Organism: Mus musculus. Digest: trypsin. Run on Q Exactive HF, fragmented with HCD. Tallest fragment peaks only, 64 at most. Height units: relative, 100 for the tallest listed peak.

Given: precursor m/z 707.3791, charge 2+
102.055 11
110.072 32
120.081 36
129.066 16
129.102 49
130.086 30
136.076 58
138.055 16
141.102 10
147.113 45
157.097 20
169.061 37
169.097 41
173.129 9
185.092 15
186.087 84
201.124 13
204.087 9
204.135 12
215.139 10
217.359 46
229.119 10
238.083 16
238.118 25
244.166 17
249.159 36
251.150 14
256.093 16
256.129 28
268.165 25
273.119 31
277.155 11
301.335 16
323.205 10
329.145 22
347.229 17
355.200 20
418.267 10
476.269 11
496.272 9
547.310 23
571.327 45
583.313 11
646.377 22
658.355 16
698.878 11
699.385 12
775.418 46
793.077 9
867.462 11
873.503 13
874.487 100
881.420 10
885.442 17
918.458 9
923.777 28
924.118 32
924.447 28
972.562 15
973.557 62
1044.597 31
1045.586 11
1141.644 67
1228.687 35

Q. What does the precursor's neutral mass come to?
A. 1412.744 Da, calculated as (m/z − 1.00728) × 2.

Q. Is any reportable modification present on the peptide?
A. No, nothing to report.

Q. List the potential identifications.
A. GQSPAVVEVAESLK 0.90

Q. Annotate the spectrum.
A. 147.11 -> y1+, 347.23 -> y3+, 476.27 -> y4+, 547.31 -> y5+, 646.38 -> y6+, 775.42 -> y7+, 874.49 -> y8+, 973.56 -> y9+, 1044.60 -> y10+, 1141.64 -> y11+, 571.33 -> y11++, 1228.69 -> y12+, 186.09 -> b2+, 273.12 -> b3+, 867.46 -> b9+, 129.10 -> y1-H2O+, 130.09 -> y1-NH3+, 169.06 -> b2-NH3+, 256.09 -> b3-NH3+, 141.10 -> int. PA-CO, 157.10 -> int. SP-CO, 169.10 -> int. PA, 173.13 -> int. SL-CO, 185.09 -> int. SP, 201.12 -> int. SL, 229.12 -> int. VE, 238.12 -> int. SPA-H2O, 256.13 -> int. SPA, 268.17 -> int. PAV, 355.20 -> int. SPAV, 102.06 -> E immonium

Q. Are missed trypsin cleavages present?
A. Count: 0.